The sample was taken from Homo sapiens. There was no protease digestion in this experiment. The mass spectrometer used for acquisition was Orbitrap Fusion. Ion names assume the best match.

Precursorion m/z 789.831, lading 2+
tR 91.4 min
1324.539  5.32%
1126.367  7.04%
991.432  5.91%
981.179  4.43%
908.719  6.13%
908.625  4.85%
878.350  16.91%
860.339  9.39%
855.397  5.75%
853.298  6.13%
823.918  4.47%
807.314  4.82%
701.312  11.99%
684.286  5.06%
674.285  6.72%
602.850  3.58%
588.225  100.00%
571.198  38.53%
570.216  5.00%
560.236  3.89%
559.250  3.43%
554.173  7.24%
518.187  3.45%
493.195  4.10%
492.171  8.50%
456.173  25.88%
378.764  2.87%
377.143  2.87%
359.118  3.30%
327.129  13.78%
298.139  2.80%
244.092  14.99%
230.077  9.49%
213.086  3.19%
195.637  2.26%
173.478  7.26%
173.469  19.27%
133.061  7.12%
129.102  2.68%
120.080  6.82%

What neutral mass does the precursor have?
Evaluating 2 × (m/z − 1.00728) gives 1577.647 Da.

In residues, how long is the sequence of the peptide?
15 amino acid residues.

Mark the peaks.
ion	m/z
y1	133.061
y5	588.225
y6	701.312
b3	230.077
b4	377.143
b5	492.171
b8	807.314
b9	878.350
b10	991.432
y2-H2O	244.092
y3-NH3	359.118
y5-H2O	570.216
y5-NH3	571.198
y6-NH3	684.286
b9-H2O	860.339
int(PD)	213.086
int(PDN)	327.129
int(PDNE)	456.173
immonium F	120.080

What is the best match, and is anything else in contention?
DGGFDLSDALPDNEN
Chance of being right: 0.99

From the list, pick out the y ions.
y1, y5 and y6.

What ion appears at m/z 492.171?
Peak m/z 492.171 -> b5: the first 5 residues (DGGFD), charge 1+.

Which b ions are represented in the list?
b3, b4, b5, b8, b9 and b10.

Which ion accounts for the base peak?
m/z 588.225 is assigned as y5, that is, the last 5 residues (PDNEN), charge 1+.